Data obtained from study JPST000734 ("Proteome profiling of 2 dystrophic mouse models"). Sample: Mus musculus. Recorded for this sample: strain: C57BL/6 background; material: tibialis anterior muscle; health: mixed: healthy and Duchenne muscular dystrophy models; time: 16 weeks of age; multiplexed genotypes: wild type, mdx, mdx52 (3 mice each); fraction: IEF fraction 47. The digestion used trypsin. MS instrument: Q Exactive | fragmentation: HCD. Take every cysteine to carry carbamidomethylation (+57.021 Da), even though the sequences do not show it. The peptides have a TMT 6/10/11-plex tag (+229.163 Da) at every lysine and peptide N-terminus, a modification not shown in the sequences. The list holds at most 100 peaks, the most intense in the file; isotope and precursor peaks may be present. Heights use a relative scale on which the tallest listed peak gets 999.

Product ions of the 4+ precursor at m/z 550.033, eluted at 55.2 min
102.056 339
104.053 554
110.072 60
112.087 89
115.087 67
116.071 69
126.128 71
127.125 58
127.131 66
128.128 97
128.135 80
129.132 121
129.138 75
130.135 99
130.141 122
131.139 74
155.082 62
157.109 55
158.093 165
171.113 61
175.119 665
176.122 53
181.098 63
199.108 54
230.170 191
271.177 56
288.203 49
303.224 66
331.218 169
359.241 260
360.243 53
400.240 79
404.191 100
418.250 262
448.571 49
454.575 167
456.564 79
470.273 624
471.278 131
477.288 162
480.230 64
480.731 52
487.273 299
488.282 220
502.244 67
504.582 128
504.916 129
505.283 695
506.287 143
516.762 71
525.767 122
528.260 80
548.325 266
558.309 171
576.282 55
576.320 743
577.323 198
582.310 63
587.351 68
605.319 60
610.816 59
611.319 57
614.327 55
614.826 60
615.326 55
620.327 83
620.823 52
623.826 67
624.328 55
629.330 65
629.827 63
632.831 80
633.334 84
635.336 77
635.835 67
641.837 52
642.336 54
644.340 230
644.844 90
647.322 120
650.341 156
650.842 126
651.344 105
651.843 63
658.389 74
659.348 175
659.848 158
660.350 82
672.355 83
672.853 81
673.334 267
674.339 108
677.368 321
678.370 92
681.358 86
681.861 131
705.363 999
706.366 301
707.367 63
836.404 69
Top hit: none found
Neutral mass: 2196.103 Da